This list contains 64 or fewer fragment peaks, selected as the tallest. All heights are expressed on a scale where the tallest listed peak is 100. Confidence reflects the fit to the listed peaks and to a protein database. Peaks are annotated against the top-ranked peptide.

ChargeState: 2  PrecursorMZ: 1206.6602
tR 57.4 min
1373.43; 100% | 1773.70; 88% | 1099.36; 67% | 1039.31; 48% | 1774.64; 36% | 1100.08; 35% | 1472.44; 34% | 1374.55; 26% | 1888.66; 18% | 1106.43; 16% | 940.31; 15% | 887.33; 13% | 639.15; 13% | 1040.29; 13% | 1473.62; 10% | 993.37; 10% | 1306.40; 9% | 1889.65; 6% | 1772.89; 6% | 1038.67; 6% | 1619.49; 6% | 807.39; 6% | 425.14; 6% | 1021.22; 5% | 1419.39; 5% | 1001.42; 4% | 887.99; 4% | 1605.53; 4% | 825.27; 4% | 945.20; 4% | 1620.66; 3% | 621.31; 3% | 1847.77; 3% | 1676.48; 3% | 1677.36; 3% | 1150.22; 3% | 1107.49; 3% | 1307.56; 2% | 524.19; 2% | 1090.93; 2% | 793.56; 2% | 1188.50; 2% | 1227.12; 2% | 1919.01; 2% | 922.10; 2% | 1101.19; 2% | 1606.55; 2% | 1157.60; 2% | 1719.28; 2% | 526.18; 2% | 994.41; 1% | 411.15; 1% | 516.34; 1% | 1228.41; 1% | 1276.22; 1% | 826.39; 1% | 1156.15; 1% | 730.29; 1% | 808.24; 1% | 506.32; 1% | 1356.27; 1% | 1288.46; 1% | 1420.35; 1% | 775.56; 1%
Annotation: 807.39: y7 | 993.37: y8 | 1106.43: y9 | 1373.43: y12 | 1472.44: y13 | 1619.49: y14 | 1676.48: y15 | 1773.70: y16 | 887.33: y16 2+ | 1888.66: y17 | 1001.42: y18 2+ | 1099.36: y20 2+ | 524.19: b5 | 639.15: b6 | 940.31: b9 | 1039.31: b10 | 1306.40: b13 | 1419.39: b14 | 1605.53: b15 | 1847.77: b17 | 1919.01: b18 | 1188.50: y10-NH3 | 621.31: b6-H2O | 922.10: b9-H2O | 1021.22: b10-H2O | 1288.46: b13-H2O | 808.24: y7 isotope | 994.41: y8 isotope | 1040.29: b10 isotope | 1107.49: y9 isotope | 1307.56: b13 isotope | 1374.55: y12 isotope | 1420.35: b14 isotope | 1473.62: y13 isotope | 1606.55: b15 isotope | 1620.66: y14 isotope | 1677.36: y15 isotope | 1774.64: y16 isotope | 1889.65: y17 isotope
Matches:
1) ITPVLDPGFVPAVLWNQAFEAK: 0.99
PTMs: none
Chemical formula: C116H174N26O30
Theoretical neutral mass: 2411.2889 Da
Error: +7.0 ppm
Intensity explained: 86%
Bond coverage: 13 of 21
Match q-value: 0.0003
Protein: ROK family protein (Amuc_0590, B2UPF0)
Position in protein: 7-28
Protein's organism: Akkermansia muciniphila
Measured neutral mass: 2411.306 Da
Order taken from the database: I1-T2, P3-V4, P11-V13, N16-Q17, F19-K22

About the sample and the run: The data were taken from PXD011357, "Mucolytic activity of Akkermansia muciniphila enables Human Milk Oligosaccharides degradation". The origin of the sample is Akkermansia muciniphila ATCC BAA-835. Sample details: strain: Muc T (ATCC BAA-835); material: cells; genotype: wild type; medium: basal medium with 0.5% purified mucin; time: 15 h. The protease used was trypsin. Acquisition details: instrument LTQ Orbitrap, fragmentation CID. The fragment scans are low resolution (about ±0.5 m/z).